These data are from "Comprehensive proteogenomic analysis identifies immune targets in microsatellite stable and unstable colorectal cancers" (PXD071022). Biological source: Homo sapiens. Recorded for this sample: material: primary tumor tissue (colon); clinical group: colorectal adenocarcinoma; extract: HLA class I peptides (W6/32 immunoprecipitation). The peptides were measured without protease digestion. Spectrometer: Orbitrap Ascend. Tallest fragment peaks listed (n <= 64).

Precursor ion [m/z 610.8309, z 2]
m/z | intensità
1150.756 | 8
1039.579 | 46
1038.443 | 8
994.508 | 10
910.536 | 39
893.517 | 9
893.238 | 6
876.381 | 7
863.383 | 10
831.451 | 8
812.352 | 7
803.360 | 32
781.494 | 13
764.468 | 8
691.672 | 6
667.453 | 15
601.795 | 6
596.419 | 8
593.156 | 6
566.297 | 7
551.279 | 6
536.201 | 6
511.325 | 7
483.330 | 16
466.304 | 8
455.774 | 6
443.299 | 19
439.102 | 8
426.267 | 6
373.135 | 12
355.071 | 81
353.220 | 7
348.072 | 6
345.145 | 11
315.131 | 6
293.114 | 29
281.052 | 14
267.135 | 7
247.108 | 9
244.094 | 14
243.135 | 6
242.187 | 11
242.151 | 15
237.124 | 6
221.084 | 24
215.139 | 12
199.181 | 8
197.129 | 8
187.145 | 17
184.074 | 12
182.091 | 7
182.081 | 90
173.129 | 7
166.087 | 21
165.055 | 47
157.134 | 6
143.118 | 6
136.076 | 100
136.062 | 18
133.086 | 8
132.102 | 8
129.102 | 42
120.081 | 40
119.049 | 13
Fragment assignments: 136.08: imm. Y, 182.08: y1, 1039.58: b9, 910.54: b8, 293.11: y2-H2O, 483.33: b4, 667.45: b6, 781.49: b7, 373.14: internal-NEE, 242.19: b2, 893.52: b8-NH3, 466.30: b4-NH3, 764.47: b7-NH3, 596.42: b5, 315.13: internal-ANE, 536.20: y4-H2O, 455.77: b8++
ID: IKIQLANEEY
Probability: 98%
Chemical formula: C55H89N13O18; Calculated mass: 1219.6449 Da; Share of listed intensity explained: 40%; Bond coverage: 7 of 9; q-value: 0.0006; Organism: Homo sapiens; Observed mass: 1219.647 Da; Order taken from the database: I1-K2, I3-Q4